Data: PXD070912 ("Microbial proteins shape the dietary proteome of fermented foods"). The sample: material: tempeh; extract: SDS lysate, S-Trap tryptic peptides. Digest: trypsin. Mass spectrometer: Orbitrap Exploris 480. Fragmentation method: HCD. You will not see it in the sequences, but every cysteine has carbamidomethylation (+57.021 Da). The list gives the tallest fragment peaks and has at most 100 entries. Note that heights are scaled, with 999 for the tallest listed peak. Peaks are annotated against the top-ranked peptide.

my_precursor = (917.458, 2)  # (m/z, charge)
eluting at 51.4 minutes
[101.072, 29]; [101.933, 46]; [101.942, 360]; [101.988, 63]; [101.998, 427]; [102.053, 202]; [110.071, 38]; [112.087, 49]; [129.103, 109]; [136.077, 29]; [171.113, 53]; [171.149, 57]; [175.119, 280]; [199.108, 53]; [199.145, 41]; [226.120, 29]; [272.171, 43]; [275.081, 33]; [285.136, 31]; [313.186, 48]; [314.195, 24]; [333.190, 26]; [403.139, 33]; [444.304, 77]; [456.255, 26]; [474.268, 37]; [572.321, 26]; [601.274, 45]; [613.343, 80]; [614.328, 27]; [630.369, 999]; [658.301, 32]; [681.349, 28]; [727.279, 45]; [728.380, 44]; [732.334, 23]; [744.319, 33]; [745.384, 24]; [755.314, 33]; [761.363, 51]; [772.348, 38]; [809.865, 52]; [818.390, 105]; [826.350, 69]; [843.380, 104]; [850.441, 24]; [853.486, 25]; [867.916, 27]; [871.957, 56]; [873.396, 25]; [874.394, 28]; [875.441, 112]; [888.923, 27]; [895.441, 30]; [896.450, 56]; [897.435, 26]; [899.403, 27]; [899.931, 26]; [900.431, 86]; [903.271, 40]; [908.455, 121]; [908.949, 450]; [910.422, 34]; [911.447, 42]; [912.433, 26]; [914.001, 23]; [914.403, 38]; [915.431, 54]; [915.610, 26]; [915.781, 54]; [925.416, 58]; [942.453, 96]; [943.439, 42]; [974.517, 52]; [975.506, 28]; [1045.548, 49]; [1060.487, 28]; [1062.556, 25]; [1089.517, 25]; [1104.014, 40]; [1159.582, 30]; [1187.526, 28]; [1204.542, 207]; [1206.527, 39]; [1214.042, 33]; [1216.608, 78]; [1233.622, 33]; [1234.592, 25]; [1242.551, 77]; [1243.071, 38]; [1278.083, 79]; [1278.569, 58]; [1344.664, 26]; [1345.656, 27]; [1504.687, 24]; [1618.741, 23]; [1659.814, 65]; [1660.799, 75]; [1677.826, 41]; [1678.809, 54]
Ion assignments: 101.072 = Imm-Q, 112.087 = Imm-R-NH3, 171.113 = internal AV, 171.149 = a2, 175.119 = y1, 199.145 = b2, 275.081 = internal NC, 313.186 = b3, 314.195 = y2-NH3, 403.139 = internal NCQ, 444.304 = y3, 456.255 = internal GELR, 601.274 = b5, 613.343 = y5-NH3, 630.369 = y5, 658.301 = b6, 681.349 = y12++, 728.380 = y6-NH3, 745.384 = y6, 755.314 = b7-NH3, 761.363 = y13++, 772.348 = b7, 809.865 = y14-NH3++, 818.390 = y14++, 826.350 = b8-NH3, 843.380 = b8, 867.916 = y15++, 875.441 = y7-NH3, 908.455 = precursor-H2O++, 908.949 = precursor-NH3++, 925.416 = b9-NH3, 942.453 = b9, 974.517 = y8-NH3, 1045.548 = y9-NH3, 1062.556 = y9, 1089.517 = b10, 1159.582 = y10-NH3, 1187.526 = b11-NH3, 1204.542 = b11, 1216.608 = y11-NH3, 1233.622 = y11, 1344.664 = y12-NH3, 1345.656 = y12-NH3 isotope, 1504.687 = y13-NH3, 1618.741 = y14-NH3, 1659.814 = b15
Peptide candidates:
1. VVNCQGNAVFDGELRR | 0.99
Modifications: only the fixed ones
Molecular formula: C76H124N26O25S
Calculated monoisotopic mass: 1832.8952 Da
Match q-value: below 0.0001
Residues whose order the peaks leave open: G12-E13, L14-R15